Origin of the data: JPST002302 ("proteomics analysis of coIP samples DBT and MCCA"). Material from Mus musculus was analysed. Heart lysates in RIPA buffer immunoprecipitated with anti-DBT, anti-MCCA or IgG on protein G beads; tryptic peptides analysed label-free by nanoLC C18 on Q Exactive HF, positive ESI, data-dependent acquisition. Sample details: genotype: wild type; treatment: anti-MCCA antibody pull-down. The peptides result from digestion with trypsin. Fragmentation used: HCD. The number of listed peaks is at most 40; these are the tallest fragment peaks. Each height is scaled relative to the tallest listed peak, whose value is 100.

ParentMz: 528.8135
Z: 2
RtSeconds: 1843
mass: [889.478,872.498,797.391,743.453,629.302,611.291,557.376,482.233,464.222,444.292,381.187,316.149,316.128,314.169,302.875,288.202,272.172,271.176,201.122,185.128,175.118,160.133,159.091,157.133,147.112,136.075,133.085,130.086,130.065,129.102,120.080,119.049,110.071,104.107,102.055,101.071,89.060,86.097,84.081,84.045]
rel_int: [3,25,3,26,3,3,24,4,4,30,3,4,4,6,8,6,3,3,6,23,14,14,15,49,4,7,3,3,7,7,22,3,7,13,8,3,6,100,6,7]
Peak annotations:
175.118	y(1) +R
288.202	y(2) +I
444.292	y(4) +GV
557.376	y(5) +L
743.453	y(6) +W
872.498	y(7) +E
185.128	b(2) +AL
314.169	b(3) +E
271.176	y(2)-NH3
482.233	b(4)-H2O
157.133	a(2)
316.128	EW internal
84.045	Imm-E-H2O
86.097	Imm-L/I
102.055	Imm-E
159.091	Imm-W
Peptide call: ALEWLGVIR
Probability correct: 0.75
Lower-ranked matches: something else [0.25]
Neutral mass: 1055.612 Da